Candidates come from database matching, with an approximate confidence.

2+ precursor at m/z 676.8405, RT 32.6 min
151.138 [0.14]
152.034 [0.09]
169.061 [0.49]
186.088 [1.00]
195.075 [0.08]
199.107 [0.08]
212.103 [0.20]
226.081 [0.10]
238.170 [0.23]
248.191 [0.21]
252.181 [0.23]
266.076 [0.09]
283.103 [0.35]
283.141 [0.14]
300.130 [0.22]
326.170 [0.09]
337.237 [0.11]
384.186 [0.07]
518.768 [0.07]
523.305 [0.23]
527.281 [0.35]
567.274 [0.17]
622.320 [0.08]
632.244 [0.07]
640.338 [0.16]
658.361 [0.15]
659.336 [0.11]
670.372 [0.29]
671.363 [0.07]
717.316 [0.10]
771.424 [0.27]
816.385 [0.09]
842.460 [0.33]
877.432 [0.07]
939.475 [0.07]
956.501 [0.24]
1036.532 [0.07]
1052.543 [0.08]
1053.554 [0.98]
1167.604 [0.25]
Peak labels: 151.14 y_1 +K(+4), 238.17 y_2 +S, 337.24 y_3 +V, 523.31 y_5 +GE, 670.37 y_6 +F, 771.42 y_7 +T, 842.46 y_8 +A, 956.50 y_9 +N, 1053.55 y_10 +P, 527.28 y_10^2, 1167.60 y_11 +N, 186.09 b_2 +GQ, 300.13 b_3 +N, 939.48 y_9-17, 1036.53 y_10-17, 518.77 y_10-17^2, 169.06 b_2-17, 283.10 b_3-17, 212.10 int NP, 283.14 int PNA, 384.19 int PNAT
Rank 1: GQNPNATFGEVSK(+4) [99%]
Elemental formula: C57H85[2H]4N17O21
Theoretical neutral mass: 1351.6670 Da
Precursor mass error: -0.4 ppm
Backbone bonds with an ion: 10 of 12
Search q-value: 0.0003

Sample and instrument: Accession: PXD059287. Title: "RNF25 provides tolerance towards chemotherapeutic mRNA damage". The specimen is from Homo sapiens. Sample details: strain: HAP1; material: cells; dose: 5 µM; time: 4 hours; extract: diGly (ubiquitin remnant) peptide enrichment. Proteins were digested with trypsin. For these measurements the instrument was Q Exactive Plus and fragmentation was done by HCD.